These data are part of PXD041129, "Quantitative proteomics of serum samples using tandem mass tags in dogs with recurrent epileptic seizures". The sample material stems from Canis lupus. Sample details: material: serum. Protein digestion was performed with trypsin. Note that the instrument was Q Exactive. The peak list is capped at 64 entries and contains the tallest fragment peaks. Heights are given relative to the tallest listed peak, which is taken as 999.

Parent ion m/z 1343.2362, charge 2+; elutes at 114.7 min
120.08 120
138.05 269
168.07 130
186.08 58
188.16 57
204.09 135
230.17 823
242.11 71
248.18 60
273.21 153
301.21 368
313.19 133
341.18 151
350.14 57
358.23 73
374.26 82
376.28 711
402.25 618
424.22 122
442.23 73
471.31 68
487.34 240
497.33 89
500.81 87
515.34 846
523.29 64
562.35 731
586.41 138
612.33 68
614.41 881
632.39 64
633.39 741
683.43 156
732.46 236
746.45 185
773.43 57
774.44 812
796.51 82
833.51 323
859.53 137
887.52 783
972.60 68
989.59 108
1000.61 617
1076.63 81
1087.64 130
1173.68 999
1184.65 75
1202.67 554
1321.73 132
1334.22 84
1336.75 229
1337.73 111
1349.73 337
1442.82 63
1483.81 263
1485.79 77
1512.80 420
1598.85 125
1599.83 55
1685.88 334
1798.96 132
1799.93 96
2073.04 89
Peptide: [TMT6plex]-ATLVC[Carbamidomethyl]LISDFYPSGVTVAWK[TMT6plex] (99%)
Elemental formula: C120[13C]8H199N25[15N]2O33S | Error: -2.8 ppm | Share of listed intensity explained: 86% | Measured neutral mass: 2684.458 Da
Ions assigned:
mz,ion
120.08,immonium F
230.17,intact tag
242.11,internal-PSG
273.21,a1
301.21,b1
341.18,internal-PSGV
350.14,internal-SDF
374.26,a2
376.28,y1
402.25,b2
442.23,internal-PSGVT
487.34,a3
497.33,b3-H2O
515.34,b3
562.35,y2
586.41,a4
614.41,b4
633.39,y3
732.46,y4
746.45,a5
774.44,b5
833.51,y5
859.53,a6
887.52,b6
989.59,y7
1000.61,b7
1076.63,y8
1087.64,b8
1173.68,y9
1184.65,b9-H2O
1202.67,b9
1321.73,a10
1336.75,y10
1349.73,b10
1483.81,y11
1512.80,b11
1598.85,y12
1685.88,y13
1798.96,y14